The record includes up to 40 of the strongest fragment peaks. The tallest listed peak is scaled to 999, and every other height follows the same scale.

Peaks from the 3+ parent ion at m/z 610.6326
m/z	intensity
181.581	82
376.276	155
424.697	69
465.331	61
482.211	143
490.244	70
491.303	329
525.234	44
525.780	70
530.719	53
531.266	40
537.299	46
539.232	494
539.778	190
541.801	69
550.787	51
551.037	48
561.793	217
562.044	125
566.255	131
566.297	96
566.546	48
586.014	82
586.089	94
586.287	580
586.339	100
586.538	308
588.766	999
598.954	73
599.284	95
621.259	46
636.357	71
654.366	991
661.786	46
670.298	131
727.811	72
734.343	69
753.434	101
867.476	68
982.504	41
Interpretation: [TMT6plex]-SS[Phospho]HINDNVYDK[TMT6plex] (55%); alternatively [TMT6plex]-S[Phospho]SHINDNVYDK[TMT6plex] (45%)
These differ only in where the modification sits.
Protein match: Serine/threonine-protein phosphatase (PF3D7_1018200, C6S3C9)
Location: 1900-1910
Observed mass: 1828.876 Da
What each peak is, taking the likeliest candidate: 376.276: y(1); 424.697: b(5)^2+; 482.211: b(6)^2+; 490.244: b(7)-H3PO4^2+; 491.303: y(2); 530.719: b(7)-NH3^2+; 539.232: b(7)^2+; 539.778: b(8)-H3PO4^2+; 588.766: b(8)^2+; 621.259: b(3); 636.357: y(3)-H2O; 654.366: y(3); 661.786: b(9)-NH3^2+; 670.298: b(9)^2+; 727.811: b(10)^2+; 734.343: b(4); 753.434: y(4); 867.476: y(5); 982.504: y(6)

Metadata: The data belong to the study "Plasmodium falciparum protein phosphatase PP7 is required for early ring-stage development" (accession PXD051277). Source species: Plasmodium falciparum 3D7. Recorded for this sample: strain: 3D7 DiCre PP7-HA:loxP; material: schizonts (saponin-lysed parasite pellet); medium: RPMI 1640 with Albumax II in human erythrocytes; extract: SMOAC phosphopeptide enrichment, basic reversed-phase fractionation; tmt channels: vehicle (DMSO) vs rapamycin-induced PP7 disruption, 5 each; fraction: fraction 4. enzyme=trypsin. The peptide ions were fragmented by CID; the mass spectrometer was Orbitrap Eclipse.